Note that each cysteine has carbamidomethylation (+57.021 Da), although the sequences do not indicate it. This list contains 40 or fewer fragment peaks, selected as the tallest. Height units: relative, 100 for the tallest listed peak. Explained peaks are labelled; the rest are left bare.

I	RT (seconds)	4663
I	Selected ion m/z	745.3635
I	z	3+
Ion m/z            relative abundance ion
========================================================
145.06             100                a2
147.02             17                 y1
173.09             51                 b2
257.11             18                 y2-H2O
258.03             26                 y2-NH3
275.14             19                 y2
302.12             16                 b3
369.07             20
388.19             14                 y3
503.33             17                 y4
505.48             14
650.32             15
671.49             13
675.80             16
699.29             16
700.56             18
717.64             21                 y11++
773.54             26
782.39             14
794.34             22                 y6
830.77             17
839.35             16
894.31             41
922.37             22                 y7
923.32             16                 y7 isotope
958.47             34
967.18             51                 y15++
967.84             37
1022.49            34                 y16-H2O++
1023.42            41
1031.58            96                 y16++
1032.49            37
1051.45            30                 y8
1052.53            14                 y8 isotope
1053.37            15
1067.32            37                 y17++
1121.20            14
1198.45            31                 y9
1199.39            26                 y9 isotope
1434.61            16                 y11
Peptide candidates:
1. TAEEQIQHVFEQYQDIQK [confident, 99%]
PTMs: none; Matched intensity: 63%; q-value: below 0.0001; Precursor neutral mass: 2233.069 Da

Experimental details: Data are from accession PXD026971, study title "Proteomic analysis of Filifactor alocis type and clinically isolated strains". The sample comes from Filifactor alocis. Sample conditions: material: cells; medium: fastidious anaerobe agar; time: 3 days; extract: tryptic digest (PreOmics iST). Peptides were produced with trypsin as the protease. Spectra were acquired by HCD fragmentation; the instrument was Orbitrap Fusion. Fragments were measured at unit resolution, so match them within 0.5 m/z.